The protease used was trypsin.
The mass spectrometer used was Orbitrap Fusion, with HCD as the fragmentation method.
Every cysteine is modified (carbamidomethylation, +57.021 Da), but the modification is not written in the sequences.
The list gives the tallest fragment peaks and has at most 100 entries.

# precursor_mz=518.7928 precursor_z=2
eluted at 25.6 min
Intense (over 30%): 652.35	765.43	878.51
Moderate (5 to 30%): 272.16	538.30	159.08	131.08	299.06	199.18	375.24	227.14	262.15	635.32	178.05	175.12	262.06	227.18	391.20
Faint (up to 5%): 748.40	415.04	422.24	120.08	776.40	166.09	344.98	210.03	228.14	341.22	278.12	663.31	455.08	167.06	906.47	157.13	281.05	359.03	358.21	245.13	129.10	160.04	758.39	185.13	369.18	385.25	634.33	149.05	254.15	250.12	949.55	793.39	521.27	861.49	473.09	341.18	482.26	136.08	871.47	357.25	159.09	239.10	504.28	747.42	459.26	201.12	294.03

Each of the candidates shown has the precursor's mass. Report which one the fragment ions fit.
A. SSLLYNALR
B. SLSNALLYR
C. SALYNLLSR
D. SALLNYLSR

SALLNYLSR (D). Ion matches (b and y): 2 for A, 3 for B, 8 for C and 11 for D.

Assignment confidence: confident, 99%
Interpreted peaks:
mz,ion
131.08,a2
136.08,Imm-Y
157.13,int(AL-CO)
159.08,b2
175.12,y1
185.13,int(AL)
199.18,int(LL-CO)
201.12,int(LS)
227.18,int(LL)
228.14,int(LN)
245.13,y2-NH3
250.12,int(NY-CO)
254.15,b3-H2O
262.15,y2
272.16,b3
278.12,int(NY)
341.22,int(LLN)
357.25,a4
358.21,y3-NH3
375.24,y3
385.25,b4
391.20,int(LNY)
482.26,b5-NH3
504.28,int(LLNY)
521.27,y4-NH3
538.30,y4
634.33,y5-H2O
635.32,y5-NH3
652.35,y5
747.42,y6-H2O
748.40,y6-NH3
765.43,y6
861.49,y7-NH3
878.51,y7
949.55,y8